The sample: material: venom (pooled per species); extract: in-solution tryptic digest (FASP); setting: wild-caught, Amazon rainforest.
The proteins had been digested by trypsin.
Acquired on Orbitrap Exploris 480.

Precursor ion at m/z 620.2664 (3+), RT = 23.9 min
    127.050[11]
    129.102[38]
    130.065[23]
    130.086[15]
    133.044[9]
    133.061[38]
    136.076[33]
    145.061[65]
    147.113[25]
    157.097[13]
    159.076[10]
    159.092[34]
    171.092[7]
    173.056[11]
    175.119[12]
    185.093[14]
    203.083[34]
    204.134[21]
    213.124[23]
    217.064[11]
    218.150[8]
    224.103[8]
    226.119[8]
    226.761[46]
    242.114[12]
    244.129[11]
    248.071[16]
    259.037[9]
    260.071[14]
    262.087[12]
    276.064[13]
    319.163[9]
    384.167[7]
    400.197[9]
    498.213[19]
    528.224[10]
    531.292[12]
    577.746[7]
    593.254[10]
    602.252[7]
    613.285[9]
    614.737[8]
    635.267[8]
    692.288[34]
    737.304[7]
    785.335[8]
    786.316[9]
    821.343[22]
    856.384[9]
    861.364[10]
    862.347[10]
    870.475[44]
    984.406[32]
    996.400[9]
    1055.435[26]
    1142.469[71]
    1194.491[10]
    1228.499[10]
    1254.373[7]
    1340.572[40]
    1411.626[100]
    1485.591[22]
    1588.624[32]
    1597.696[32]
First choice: M[+15.9949]NWADAERFC[+57.0215]SEQAK
Probability correct: 99%
Formula: C77H115N23O27S2; Calculated monoisotopic mass: 1857.7774 Da; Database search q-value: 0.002; Neutral mass: 1857.777 Da; Cleavage: one end was not made by the enzyme; Stretches of unproven order: A6-Q13
Identified fragments:
    127.050[11] = none
    129.102[38] = y1-H2O
    130.065[23] = none
    130.086[15] = y1-NH3
    133.044[9] = imm C(cam)
    133.061[38] = none
    136.076[33] = none
    145.061[65] = none
    147.113[25] = y1
    157.097[13] = none
    159.076[10] = none
    159.092[34] = imm W
    171.092[7] = none
    173.056[11] = none
    175.119[12] = none
    185.093[14] = none
    203.083[34] = none
    204.134[21] = none
    213.124[23] = none
    217.064[11] = none
    218.150[8] = y2
    224.103[8] = none
    226.119[8] = none
    226.761[46] = none
    242.114[12] = none
    244.129[11] = none
    248.071[16] = none
    259.037[9] = none
    260.071[14] = none
    262.087[12] = b2
    276.064[13] = none
    319.163[9] = none
    384.167[7] = b3-CH4SO
    400.197[9] = none
    498.213[19] = none
    528.224[10] = none
    531.292[12] = none
    577.746[7] = none
    593.254[10] = int(ERFC[+57.0215])
    602.252[7] = none
    613.285[9] = y10 2+
    614.737[8] = none
    635.267[8] = none
    692.288[34] = none
    737.304[7] = none
    785.335[8] = none
    786.316[9] = none
    821.343[22] = none
    856.384[9] = y14 2+
    861.364[10] = none
    862.347[10] = none
    870.475[44] = none
    984.406[32] = none
    996.400[9] = none
    1055.435[26] = none
    1142.469[71] = none
    1194.491[10] = none
    1228.499[10] = none
    1254.373[7] = none
    1340.572[40] = y11
    1411.626[100] = y12
    1485.591[22] = none
    1588.624[32] = none
    1597.696[32] = y13